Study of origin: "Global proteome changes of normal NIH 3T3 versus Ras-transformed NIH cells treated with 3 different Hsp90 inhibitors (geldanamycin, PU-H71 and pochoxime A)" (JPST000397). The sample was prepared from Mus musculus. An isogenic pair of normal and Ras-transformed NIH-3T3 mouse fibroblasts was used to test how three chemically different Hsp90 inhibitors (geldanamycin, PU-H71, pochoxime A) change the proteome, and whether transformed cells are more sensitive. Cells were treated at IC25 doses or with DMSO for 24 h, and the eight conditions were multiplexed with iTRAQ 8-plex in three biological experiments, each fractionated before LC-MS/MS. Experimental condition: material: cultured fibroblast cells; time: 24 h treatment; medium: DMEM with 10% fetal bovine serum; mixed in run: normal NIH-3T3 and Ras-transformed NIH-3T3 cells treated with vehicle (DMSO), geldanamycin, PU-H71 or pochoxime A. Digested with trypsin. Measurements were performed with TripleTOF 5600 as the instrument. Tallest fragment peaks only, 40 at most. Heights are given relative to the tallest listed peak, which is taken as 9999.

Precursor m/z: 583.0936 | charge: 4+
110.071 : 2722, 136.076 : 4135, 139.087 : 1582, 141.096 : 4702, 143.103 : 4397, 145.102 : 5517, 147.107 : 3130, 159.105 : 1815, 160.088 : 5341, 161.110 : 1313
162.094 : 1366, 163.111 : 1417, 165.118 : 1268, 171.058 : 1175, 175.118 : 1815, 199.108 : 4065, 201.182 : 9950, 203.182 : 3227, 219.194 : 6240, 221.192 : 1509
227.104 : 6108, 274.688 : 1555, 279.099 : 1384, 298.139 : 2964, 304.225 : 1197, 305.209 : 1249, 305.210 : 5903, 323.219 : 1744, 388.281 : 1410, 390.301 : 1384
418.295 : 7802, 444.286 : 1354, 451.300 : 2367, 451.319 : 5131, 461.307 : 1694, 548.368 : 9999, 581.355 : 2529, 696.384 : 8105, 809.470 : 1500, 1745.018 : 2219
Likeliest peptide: (+304.21)-IYDLNK(+304.21)PEAEPK(+304.21)
Estimated confidence: firm
PTMs: an iTRAQ 8-plex tag on the N-terminus, an iTRAQ 8-plex tag on K6 and an iTRAQ 8-plex tag on K12
Mass error: -0.2 ppm
Matched intensity: 38%
Order taken from the database: N5-E10
Ions assigned: 451.319 y1, 548.368 y2, 274.688 y2²⁺, 418.295 b1, 581.355 b2, 696.384 b3, 809.470 b4, 390.301 a1, 298.139 PEA internal, 136.076 Imm-Y, 305.210 intact tag